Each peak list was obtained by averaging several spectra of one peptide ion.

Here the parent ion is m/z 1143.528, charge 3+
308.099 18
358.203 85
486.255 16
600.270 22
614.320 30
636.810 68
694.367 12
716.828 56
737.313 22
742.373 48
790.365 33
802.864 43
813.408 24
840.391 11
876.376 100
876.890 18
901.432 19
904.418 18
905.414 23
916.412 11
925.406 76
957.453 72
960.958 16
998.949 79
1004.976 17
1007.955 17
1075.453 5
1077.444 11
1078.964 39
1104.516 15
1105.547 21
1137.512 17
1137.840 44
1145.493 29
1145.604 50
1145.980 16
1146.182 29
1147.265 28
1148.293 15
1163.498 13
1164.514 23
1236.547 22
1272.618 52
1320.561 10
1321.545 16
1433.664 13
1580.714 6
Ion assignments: b9 at 876.376, y3 at 358.203, y9 at 957.453, y12++ at 636.810, y13++ at 716.828, y12 at 1272.618, y6 at 742.373, p-NH3+++ at 1137.840, y14++ at 790.365, y5 at 614.320, y7 at 813.408, FC[Carbamidomethyl] internal at 308.099, y16++ at 904.418, p-H2O+++ at 1137.512, y4 at 486.255, y17++ at 960.958, y10 at 1104.516, b13 at 1320.561
Sequence: FLAGSNDGNSDELTSIEVFC[Carbamidomethyl]PAFGSAQQQPNK
Estimated probability: 90%
Mods: carbamidomethylation on C20; Theoretical neutral mass: 3427.5627 Da; Intensity explained: 51%; Backbone bonds with an ion: 14 of 31; Order taken from the database: F1-N9, S10-L13, T14-S15, E17-V18, P21-A22, G24-S25, P30-K32

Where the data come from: Derived from Zea mays. Dissociation method: CID.